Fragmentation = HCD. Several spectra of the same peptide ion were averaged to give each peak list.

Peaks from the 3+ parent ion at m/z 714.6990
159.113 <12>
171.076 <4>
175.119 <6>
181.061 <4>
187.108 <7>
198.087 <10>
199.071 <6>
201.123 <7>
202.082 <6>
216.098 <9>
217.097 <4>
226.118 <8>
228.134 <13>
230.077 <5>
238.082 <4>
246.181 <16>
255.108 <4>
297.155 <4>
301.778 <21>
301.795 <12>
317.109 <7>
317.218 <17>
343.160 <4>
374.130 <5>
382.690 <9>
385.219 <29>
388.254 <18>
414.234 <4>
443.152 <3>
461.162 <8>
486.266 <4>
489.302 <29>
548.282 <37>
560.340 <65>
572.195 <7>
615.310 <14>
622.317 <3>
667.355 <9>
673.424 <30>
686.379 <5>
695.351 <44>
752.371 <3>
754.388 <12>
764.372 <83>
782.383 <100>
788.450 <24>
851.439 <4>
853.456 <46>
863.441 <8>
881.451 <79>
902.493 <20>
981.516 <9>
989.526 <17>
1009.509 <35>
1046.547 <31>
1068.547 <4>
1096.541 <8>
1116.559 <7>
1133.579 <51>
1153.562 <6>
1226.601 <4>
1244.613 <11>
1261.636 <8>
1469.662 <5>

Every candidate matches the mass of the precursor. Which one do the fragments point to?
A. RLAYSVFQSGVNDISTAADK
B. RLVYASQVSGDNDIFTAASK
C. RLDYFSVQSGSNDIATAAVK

Option C: RLDYFSVQSGSNDIATAAVK. Totals of matched b and y ions: 0 for A, 0 for B and 22 for C.

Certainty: confident, 99%
Peak assignments:
159.113: y3 2+
187.108: internal SV
198.087: internal QS-H2O
202.082: internal SN
216.098: internal QS
228.134: internal VQ
230.077: internal ND
246.181: y2
317.109: internal SND
317.218: y3
343.160: internal NDI
374.130: internal GSND
382.690: b6-H2O 2+
385.219: b3
388.254: y4
486.266: y10-H2O 2+
489.302: y5
548.282: b4
560.340: y6
622.317: y13-H2O 2+
667.355: a5
673.424: y7
695.351: b5
754.388: a6
764.372: b6-H2O
782.383: b6
788.450: y8
853.456: a7
863.441: b7-H2O
881.451: b7
902.493: y9
981.516: a8
989.526: y10
1009.509: b8
1046.547: y11
1068.547: a9
1096.541: b9
1116.559: y12-NH3
1133.579: y12
1153.562: b10
1244.613: y13-NH3
1261.636: y13
1469.662: b13